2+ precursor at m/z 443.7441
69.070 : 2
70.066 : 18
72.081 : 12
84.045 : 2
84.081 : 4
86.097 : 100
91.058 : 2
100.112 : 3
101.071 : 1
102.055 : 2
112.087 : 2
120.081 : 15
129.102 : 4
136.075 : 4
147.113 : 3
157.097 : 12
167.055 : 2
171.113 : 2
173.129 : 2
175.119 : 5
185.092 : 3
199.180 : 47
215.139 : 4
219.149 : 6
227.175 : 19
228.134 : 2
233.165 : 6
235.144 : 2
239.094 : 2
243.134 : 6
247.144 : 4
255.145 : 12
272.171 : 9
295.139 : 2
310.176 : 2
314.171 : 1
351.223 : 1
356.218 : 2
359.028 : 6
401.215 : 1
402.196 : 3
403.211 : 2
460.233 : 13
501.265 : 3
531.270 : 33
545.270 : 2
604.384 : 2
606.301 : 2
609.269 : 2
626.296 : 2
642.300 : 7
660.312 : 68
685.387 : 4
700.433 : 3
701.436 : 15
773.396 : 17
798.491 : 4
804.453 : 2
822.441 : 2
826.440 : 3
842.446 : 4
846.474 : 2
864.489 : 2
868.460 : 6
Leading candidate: ILEAGMPR (prob. 99%)
Modified residues: none
Chemical formula: C38H67N11O11S
Mass error: -0.6 ppm
Matched intensity: 68%
Backbone bonds with an ion: 7 of 7
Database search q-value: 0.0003
From protein: CARDB domain-containing protein (NVIE_028570, A0A060HUM0)
Taxon: Nitrososphaera viennensis
Neutral mass: 885.474 Da
Peak annotations:
P immonium: 70.066
E-H2O immonium: 84.045
L/I immonium: 86.097
E immonium: 102.055
R-NH3 immonium: 112.087
y_1: 175.119
a_2: 199.180
int. LE-CO: 215.139
b_2: 227.175
int. LE: 243.134
y_2-NH3: 255.145
y_2: 272.171
int. LEA: 314.171
b_3: 356.218
y_3: 403.211
y_4: 460.233
y_5: 531.270
y_6-H2O: 642.300
y_6: 660.312
y_7: 773.396

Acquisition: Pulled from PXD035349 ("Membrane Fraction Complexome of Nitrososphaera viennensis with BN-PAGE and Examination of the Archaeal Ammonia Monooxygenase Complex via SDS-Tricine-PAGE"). Source species: Nitrososphaera viennensis EN76. Enzyme: trypsin. The experiment used Q Exactive HF as its mass spectrometer. Where isotope peaks gave a fragment's charge, it was converted to its singly charged m/z.